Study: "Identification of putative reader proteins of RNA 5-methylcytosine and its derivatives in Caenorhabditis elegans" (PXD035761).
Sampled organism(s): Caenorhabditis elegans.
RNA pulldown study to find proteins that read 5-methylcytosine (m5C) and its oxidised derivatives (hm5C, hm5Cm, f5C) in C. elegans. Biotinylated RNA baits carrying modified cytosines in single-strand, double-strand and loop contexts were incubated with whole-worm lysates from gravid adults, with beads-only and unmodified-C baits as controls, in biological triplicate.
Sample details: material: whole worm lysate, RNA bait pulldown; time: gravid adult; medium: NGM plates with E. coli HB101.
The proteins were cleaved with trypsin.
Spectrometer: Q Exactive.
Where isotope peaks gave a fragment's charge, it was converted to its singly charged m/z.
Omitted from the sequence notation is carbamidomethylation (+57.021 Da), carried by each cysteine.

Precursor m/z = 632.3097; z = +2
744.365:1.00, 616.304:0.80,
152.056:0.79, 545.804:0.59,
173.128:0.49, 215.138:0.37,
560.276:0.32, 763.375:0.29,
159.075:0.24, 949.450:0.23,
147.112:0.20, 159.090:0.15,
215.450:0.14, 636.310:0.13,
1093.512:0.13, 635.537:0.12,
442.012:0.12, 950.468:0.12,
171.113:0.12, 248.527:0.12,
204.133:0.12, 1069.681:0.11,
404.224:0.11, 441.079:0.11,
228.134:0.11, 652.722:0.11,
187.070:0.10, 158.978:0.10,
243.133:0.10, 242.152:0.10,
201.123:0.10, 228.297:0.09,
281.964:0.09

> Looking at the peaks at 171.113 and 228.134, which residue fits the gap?
With a residue mass of 57.021, glycine (G) matches the gap of 57.021.

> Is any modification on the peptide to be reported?
No, none.

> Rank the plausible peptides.
1) VAGSWFPDTQR [confident]

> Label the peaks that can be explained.
| m/z | ion |
|---|---|
| 404.224 | y3 |
| 616.304 | y5 |
| 763.375 | y6 |
| 949.450 | y7 |
| 1093.512 | y9 |
| 171.113 | b2 |
| 228.134 | b3 |
| 159.090 | imm. W |